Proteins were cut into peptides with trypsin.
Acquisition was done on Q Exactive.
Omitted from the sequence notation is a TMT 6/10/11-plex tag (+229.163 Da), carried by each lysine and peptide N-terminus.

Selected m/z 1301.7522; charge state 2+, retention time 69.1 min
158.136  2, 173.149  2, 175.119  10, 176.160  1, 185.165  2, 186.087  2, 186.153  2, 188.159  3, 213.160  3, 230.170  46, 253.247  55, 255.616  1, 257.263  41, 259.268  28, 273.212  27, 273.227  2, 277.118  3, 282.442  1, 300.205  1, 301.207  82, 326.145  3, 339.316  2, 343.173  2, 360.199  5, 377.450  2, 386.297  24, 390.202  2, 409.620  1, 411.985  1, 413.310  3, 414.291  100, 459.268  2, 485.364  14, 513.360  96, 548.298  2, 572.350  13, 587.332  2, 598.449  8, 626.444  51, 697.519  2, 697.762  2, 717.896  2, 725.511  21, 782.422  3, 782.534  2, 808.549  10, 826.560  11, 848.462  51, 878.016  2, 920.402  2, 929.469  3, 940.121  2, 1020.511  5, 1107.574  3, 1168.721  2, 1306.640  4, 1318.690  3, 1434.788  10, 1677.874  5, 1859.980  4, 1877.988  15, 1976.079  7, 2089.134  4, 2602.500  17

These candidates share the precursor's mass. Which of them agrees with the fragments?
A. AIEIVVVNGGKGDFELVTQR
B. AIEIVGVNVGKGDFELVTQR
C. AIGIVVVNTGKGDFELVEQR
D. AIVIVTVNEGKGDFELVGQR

D
The b and y ion matches total 3 for A, 3 for B, 4 for C and 19 for D.

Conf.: 0.99
Fragment assignments:
y1: 175.119
int(IV-28): 185.165
int(GQ): 186.087
int(IV): 213.160
whole tag: 230.170
a1: 273.212
int(FE): 277.118
b1: 301.207
y3-17: 343.173
y3: 360.199
a2: 386.297
int(FEL): 390.202
b2: 414.291
y4: 459.268
a3: 485.364
b3: 513.360
y5: 572.350
int(GKGD): 587.332
a4: 598.449
b4: 626.444
a5: 697.519
y11^2: 717.896
b5: 725.511
y12^2: 782.422
b6-18: 808.549
b6: 826.560
y7: 848.462
b13^2: 878.016
y9: 1020.511
b9: 1168.721
y11: 1434.788
y13: 1677.874
y15-18: 1859.980
y15: 1877.988
p: 2602.500